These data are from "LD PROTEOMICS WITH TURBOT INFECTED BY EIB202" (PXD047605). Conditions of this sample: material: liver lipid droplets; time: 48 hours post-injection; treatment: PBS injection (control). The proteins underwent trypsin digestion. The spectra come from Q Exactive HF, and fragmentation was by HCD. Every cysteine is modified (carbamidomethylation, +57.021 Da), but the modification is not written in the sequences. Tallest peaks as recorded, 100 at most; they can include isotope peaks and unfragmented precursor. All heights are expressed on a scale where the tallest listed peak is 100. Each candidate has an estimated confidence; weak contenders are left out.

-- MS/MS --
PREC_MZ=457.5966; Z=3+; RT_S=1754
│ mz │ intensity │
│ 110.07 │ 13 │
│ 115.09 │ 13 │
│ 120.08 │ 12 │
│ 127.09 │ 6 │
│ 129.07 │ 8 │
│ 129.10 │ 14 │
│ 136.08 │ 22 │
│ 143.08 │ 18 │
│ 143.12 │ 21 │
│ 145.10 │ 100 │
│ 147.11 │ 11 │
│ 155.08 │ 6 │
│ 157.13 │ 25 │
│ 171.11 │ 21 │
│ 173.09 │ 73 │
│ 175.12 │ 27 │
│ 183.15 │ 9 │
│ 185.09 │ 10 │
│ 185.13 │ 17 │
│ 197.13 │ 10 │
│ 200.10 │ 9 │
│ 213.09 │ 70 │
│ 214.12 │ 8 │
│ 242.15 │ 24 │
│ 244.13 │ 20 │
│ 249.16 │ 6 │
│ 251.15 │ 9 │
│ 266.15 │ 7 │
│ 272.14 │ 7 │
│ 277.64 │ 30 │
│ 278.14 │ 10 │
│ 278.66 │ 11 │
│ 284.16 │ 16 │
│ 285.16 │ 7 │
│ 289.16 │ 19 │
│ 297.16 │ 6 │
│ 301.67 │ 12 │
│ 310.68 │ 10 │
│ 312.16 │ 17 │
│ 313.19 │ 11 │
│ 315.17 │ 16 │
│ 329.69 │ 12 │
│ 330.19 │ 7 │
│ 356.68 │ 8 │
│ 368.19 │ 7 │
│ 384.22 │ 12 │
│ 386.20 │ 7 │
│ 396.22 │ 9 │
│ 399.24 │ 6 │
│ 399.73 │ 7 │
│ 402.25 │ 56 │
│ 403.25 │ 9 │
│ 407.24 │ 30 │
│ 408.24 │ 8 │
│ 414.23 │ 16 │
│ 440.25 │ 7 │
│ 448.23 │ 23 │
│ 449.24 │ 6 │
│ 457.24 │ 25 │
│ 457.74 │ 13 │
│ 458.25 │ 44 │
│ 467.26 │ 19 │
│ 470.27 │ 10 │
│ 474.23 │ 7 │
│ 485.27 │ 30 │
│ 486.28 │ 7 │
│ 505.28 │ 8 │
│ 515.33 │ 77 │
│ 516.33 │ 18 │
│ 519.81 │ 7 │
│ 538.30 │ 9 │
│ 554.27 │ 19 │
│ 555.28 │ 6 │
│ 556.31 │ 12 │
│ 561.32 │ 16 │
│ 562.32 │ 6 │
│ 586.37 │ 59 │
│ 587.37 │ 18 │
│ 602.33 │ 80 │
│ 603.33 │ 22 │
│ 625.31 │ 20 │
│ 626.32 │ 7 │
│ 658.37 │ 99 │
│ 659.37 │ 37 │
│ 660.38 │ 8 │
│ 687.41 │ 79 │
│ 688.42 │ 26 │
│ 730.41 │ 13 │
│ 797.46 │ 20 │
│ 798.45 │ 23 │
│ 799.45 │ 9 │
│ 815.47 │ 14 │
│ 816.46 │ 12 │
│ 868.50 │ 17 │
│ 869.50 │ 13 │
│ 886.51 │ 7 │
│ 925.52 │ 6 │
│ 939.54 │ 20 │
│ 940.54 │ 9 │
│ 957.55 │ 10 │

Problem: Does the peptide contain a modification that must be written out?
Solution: Modifications to report: none.

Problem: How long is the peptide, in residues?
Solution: It has 14 residues.

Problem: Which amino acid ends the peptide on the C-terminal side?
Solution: Arginine [R].

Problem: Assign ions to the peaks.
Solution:
y1	175.12
y2	289.16
y3	402.25
y4	515.33
y5	586.37
y6	687.41
y7	815.47
y8	886.51
y9	957.55
b2	173.09
b3	244.13
b4	315.17
b5	414.23
b6	485.27
b7	556.31
y2-NH3	272.14
y7-H2O	797.46
y7-NH3	798.45
y8-H2O	868.50
y9-H2O	939.54
y9-H2O(2+)	470.27
y10-H2O(2+)	519.81
b2-H2O	155.08
b4-H2O	297.16
b5-H2O	396.22
b6-H2O	467.26
b7-H2O	538.30
a2	145.10
internal-AA-CO	115.09
internal-AA	143.08
internal-AV-CO	143.12
internal-AI-CO	157.13
internal-AV	171.11
internal-AI	185.13
internal-AQ	200.10
internal-AAA	214.12
internal-AAV	242.15
y3 iso1	403.25
b6 iso1	486.28
y4 iso1	516.33
y5 iso1	587.37
y6 iso1	688.42
y7-NH3 iso1	799.45
y8-H2O iso1	869.50
y9-H2O iso1	940.54

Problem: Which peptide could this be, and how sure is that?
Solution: TAAAVAAQTAILNR - secure
Probable second peptide in the scan: HLGVM[Oxidation]ASPIWSR [z=3] - b2 251.15, b4 407.24, y3 448.23, b5 554.27, y4 561.32, b6 625.31, y5 658.37